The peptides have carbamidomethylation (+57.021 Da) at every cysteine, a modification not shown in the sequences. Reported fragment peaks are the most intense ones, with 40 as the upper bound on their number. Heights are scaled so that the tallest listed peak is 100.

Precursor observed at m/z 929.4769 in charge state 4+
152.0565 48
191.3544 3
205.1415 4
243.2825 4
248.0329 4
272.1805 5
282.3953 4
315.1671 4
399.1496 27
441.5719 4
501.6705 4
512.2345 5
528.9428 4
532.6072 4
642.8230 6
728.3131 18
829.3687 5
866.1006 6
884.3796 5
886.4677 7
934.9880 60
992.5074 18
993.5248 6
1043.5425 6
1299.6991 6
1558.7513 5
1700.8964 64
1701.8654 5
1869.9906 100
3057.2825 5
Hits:
- GSITSVQAIYVPADDLTDPAPATTFAHLDATTVLSR 60%
- other 40%
Assignments:
1700.8964 → y16
886.4677 → y17^2
934.9880 → y18^2
992.5074 → y19^2
866.1006 → y25^3
315.1671 → internal SVQ
399.1496 → internal PADD
512.2345 → internal PADDL

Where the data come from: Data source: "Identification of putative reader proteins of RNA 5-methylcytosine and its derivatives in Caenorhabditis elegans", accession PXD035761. Organism of origin: Caenorhabditis elegans. Experimental condition: material: whole worm lysate, RNA bait pulldown; time: gravid adult; medium: NGM plates with E. coli HB101. Proteins were proteolysed with trypsin. For these measurements the instrument was Q Exactive. Peaks come from MaxQuant's processed lists, in which most multiply charged fragments are given as 1+.